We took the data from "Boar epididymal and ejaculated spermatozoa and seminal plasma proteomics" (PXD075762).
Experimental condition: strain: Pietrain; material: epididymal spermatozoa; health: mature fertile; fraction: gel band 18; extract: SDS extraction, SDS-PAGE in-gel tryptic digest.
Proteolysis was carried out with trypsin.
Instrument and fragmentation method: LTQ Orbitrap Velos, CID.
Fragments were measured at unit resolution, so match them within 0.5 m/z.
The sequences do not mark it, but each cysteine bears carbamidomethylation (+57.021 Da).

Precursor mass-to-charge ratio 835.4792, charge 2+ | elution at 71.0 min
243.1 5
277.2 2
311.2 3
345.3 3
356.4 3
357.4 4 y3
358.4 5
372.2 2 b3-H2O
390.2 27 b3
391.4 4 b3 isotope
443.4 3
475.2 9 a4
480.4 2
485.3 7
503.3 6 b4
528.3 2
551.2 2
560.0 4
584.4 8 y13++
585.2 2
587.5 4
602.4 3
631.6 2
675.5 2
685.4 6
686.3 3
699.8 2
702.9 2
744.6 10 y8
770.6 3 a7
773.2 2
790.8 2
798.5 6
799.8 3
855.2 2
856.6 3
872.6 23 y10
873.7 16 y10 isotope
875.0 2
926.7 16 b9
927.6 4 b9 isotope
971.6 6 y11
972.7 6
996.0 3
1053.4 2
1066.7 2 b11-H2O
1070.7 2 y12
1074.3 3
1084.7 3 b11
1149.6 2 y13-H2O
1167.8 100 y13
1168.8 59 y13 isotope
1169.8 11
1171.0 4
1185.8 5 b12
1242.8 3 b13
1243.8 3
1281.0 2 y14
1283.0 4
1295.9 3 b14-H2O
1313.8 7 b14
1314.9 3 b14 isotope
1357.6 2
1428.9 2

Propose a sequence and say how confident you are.
LEFIPVVGASATGAPLK
Match probability: 99%

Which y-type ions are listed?
y3, y8, y10, y11, y12, y13 and y14.

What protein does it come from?
Schlafen like 1 (A0A4X1W6J4), residues 301 to 317 (other genes whose proteins hold it: 9).

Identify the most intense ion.
That's y13 at m/z 1167.8, in other words the last 13 residues (PVVGASATGAPLK), charge 1+.

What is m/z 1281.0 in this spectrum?
At m/z 1281.0: y14, corresponding to the last 14 residues (IPVVGASATGAPLK), charge 1+.